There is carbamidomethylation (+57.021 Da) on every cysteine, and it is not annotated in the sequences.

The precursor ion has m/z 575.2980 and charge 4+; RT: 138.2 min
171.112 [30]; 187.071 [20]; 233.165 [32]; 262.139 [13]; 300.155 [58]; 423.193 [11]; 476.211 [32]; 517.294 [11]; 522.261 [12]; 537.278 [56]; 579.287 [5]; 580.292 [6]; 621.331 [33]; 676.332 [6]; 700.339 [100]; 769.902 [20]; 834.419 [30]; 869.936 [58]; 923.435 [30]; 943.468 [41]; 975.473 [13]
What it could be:
1. LGELFAEAVQHKGDASQAALDK, probability 0.90
Mods: none; Formula: C100H160N28O34; Mass error: -1.0 ppm; Intensity explained: 50%; Backbone bonds with an ion: 9 of 21; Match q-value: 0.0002; Organism: Pseudomonas putida; Neutral mass: 2297.163 Da; Residues the ladder does not order: L1-G2, A8-K12, G13-Q17, A18-L20, D21-K22
Assigned peaks: 262.139 = y(2); 517.294 = y(5); 975.473 = y(10); 769.902 = y(15)++; 834.419 = y(16)++; 869.936 = y(17)++; 580.292 = y(17)+++; 943.468 = y(18)++; 171.112 = b(2); 300.155 = b(3); 676.332 = y(13)-NH3++; 187.071 = internal-GE

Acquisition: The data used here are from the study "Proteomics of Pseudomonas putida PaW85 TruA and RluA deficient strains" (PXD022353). In terms of species, the sample is from Pseudomonas putida KT2440. Experimental condition: strain: PaW85 (KT2440 isogenic); material: whole cells; genotype: truA deletion; medium: M9 glucose + casamino acids; time: mid-log phase. The protein sample was treated with trypsin for digestion. Note that the instrument was LTQ Orbitrap XL.